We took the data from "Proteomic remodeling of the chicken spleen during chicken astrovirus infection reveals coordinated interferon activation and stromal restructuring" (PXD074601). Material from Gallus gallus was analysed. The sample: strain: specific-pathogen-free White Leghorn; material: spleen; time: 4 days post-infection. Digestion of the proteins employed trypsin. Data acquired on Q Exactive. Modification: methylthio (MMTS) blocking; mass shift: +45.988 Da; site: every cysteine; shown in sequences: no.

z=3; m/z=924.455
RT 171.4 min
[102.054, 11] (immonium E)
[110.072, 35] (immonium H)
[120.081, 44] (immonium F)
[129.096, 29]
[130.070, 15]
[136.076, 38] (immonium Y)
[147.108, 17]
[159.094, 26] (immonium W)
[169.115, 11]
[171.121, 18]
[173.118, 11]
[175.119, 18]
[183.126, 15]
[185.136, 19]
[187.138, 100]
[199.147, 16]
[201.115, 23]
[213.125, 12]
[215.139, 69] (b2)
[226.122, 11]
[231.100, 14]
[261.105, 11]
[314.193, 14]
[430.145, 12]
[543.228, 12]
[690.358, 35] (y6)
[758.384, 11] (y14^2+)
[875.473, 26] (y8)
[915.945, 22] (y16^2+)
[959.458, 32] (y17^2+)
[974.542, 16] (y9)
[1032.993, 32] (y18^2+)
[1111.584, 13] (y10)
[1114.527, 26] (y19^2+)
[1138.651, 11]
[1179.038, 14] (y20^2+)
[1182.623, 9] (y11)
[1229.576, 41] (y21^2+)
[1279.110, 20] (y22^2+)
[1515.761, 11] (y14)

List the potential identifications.
* TLVTEYFSWEGEFAHVGKPFNQGK | confident, 99%

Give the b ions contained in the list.
b2.

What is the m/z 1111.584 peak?
Identity of m/z 1111.584: y10 - the last 10 residues (HVGKPFNQGK), charge 1+.

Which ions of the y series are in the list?
y6, y8, y9, y10, y11, y14, y16, y17, y18, y19, y20, y21 and y22.

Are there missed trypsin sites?
No missed cleavages.